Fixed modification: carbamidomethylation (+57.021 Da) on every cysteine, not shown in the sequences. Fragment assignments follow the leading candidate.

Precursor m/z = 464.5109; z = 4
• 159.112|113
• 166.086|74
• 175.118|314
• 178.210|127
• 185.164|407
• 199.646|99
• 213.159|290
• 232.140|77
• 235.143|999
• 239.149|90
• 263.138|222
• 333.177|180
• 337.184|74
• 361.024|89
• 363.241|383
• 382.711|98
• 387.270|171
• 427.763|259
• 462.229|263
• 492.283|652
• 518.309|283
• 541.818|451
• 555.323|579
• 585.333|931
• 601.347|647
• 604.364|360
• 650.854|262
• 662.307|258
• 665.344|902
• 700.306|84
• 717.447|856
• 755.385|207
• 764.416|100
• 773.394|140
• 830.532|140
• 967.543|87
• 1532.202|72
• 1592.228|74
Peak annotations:
  175.118 y_1
  363.241 y_6^2+
  427.763 y_7^2+
  492.283 y_8^2+
  541.818 y_9^2+
  585.333 y_10^2+
  650.854 y_11^2+
  555.323 b_5
  773.394 b_7
  239.149 b_2-NH3
  755.385 b_7-H2O
Rank 1: VRAVEMSVEEARPLLR
ID confidence: strong, 90%
Error: -0.0 ppm; Bonds covered: 7 of 15; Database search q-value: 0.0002; Neutral mass: 1854.014 Da; Order not fixed by the main ion series: V1-E5, A11-L15

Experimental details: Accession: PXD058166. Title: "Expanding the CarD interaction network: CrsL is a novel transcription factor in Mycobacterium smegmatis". Origin (species): Mycolicibacterium smegmatis. Recorded for this sample: material: cells; genotype: ApeB-FLAG; treatment: anhydrotetracycline induction; dose: 10 ng/mL anhydrotetracycline; time: stationary phase (24 h); medium: Middlebrook 7H9 with 0.2% glycerol and 0.05% Tween 80; extract: anti-FLAG immunoprecipitation eluate. The protease used was trypsin. Instrument: Orbitrap Fusion Lumos; fragmentation: HCD.